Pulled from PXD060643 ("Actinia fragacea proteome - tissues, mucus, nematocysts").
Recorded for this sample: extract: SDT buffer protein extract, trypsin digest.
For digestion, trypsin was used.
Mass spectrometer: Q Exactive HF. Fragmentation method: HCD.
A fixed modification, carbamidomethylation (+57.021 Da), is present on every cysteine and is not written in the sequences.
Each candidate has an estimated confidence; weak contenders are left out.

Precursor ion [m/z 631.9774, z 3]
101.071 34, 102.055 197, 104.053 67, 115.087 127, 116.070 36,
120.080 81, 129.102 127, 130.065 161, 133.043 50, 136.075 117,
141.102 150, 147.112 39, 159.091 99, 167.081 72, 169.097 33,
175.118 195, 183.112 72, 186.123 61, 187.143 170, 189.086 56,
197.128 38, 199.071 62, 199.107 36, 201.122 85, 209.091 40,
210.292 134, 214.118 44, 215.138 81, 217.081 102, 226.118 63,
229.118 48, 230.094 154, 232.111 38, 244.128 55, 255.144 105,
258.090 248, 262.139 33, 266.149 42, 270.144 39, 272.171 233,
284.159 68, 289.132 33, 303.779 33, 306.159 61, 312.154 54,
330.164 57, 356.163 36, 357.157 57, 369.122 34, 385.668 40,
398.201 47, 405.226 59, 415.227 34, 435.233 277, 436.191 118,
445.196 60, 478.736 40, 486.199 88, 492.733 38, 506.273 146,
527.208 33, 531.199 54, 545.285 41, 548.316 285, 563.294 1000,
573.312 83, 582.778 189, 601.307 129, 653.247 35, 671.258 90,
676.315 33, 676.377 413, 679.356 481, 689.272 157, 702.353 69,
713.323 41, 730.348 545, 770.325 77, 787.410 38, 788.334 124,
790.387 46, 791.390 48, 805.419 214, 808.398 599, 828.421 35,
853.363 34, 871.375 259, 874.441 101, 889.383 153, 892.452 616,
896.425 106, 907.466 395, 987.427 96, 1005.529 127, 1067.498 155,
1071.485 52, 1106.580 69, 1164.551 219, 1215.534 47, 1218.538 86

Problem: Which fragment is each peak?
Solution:
ion	m/z
y1	175.118
y2	306.159
y3	405.226
y4	506.273
y5	563.294
y6	676.377
y7	805.419
y8	892.452
y9	1005.529
y10	1106.580
b2	244.128
b5	531.199
b7	689.272
b8	788.334
b9	889.383
b9++	445.196
b12	1218.538
y2-NH3	289.132
y5-H2O	545.285
y7-H2O	787.410
y8-H2O	874.441
b2-H2O	226.118
b7-H2O	671.258
b8-H2O	770.325
b8-H2O++	385.668
b9-H2O	871.375
b9-H2O++	436.191
b10-H2O++	492.733
b11-H2O	1071.485
int(ISE-H2O)	312.154
int(ISE)	330.164
imm. E	102.055
imm. M	104.053

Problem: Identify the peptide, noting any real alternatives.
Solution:
1. DKDGDGTVTISELGTVMR (99%)